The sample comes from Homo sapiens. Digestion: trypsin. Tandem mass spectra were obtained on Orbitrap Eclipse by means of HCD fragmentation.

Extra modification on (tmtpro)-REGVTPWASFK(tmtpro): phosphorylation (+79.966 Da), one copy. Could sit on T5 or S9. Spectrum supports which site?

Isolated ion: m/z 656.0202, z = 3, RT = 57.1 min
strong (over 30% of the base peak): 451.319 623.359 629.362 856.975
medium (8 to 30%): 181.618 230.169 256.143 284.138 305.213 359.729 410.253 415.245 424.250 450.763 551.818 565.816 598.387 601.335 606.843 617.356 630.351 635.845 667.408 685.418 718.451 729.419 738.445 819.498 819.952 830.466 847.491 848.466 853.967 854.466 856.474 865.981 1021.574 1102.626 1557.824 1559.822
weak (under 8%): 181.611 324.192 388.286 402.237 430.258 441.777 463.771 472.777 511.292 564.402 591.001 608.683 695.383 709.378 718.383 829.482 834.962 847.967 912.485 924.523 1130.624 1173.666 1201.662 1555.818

The site is S9: (tmtpro)-REGVTPWAS(ph)FK(tmtpro). The fragment evidence, b7(2+) at 565.816, b8(2+) at 601.335 and b5 at 847.491, agrees with S9 but not with T5.

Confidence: confident
Labelled peaks:
ion	m/z
y1	451.32
y2	598.39
b3(2+)	324.19
b5	847.49
b5(2+)	424.25
b6(2+)	472.78
b7	1130.62
b7(2+)	565.82
b8	1201.66
b8(2+)	601.34
y3-H3PO4	667.41
y4-H3PO4	738.45
y5-H3PO4	924.52
y6-H3PO4	1021.57
y6-H3PO4(2+)	511.29
b3-H2O	629.36
b3-NH3	630.35
b4-NH3	729.42
b5-H2O	829.48
b5-NH3	830.47
b5-H2O(2+)	415.25
b6-H2O(2+)	463.77
b9-H3PO4(2+)	635.85
b10-H3PO4(2+)	709.38
a5	819.50
a7	1102.63
a8	1173.67
precursor-H3PO4(3+)	623.36
internal PW-CO	256.14
internal PW	284.14
intact tag	305.21